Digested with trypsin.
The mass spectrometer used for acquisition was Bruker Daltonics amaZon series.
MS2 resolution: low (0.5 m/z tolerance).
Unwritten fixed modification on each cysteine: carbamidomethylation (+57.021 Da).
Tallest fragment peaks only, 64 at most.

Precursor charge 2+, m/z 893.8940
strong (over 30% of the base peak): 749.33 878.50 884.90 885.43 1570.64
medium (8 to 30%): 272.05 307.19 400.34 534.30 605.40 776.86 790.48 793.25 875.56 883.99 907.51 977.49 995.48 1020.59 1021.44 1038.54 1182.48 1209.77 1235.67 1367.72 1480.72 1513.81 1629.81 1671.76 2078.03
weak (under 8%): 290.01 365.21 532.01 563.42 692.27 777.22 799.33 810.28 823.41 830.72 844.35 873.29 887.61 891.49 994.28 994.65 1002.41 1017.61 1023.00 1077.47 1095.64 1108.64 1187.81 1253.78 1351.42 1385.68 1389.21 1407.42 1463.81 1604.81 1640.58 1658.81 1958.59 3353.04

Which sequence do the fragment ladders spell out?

From precursor m/z 893.8940 and charge 2+, the neutral mass comes to 1785.773 Da.

Take water plus a proton (19.018) as the start and read the y series from the C-terminus:
y2 307.19: +288.17 = a gap consistent with C(+57.02) + K/Q
y4 534.30: +227.11 = a gap consistent with A + R, or K/Q + V, or L/I + N
y5 605.40: +71.10 = A
y6 692.27: +86.87 = S
y7 749.33: +57.06 = G
y8 878.50: +129.17 = E
y9 977.49: +98.99 = V
y10 1108.64: +131.15 = M
y11 1209.77: +101.13 = T
y? 1570.64: +360.87 = a gap that this step does not resolve
y? 1671.76: +101.12 = T
MH+ - last y ion: 115.02 = D

Take a proton (1.007) as the start and read the b series from the N-terminus:
b? 810.28: +809.27 = a gap that this step does not resolve
b? 1038.54: +228.26 = a gap consistent with D + L/I, or E + V, or M + P, or N + N
b? 1095.64: +57.10 = G
b? 1182.48: +86.84 = S
b? 1253.78: +71.30 = A
b? 1367.72: +113.94 = N
b? 1480.72: +113.00 = L/I
b? 1640.58: +159.86 = C(+57.02)
Spacing between the final b ion and MH+ minus water: 128.19 = K/Q

Reading, N- to C-terminus: DT<360.87>TMVEGSANLC(K/Q) (unresolved stretches are given as masses). Each L may be isoleucine.

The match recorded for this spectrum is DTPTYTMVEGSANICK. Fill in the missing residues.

360.87: PTY, 361.164 by calculation
The whole peptide comes to 1785.791 Da, against 1785.773 measured.

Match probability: 99%
Marked peaks: y2-17 = 290.01 | y2 = 307.19 | y4 = 534.30 | y5 = 605.40 | y6 = 692.27 | y7 = 749.33 | y14-18(2+) = 776.86 | b7-17 = 793.25 | b7 = 810.28 | y8 = 878.50 | precursor-18(2+) = 884.90 | b8-18 = 891.49 | y9 = 977.49 | b9-18 = 1020.59 | b9-17 = 1021.44 | b9 = 1038.54 | b10-18 = 1077.47 | b10 = 1095.64 | y10 = 1108.64 | b11 = 1182.48 | y11 = 1209.77 | b12-18 = 1235.67 | b12 = 1253.78 | b13 = 1367.72 | b14-17 = 1463.81 | b14 = 1480.72 | y14 = 1570.64 | b15 = 1640.58 | y15 = 1671.76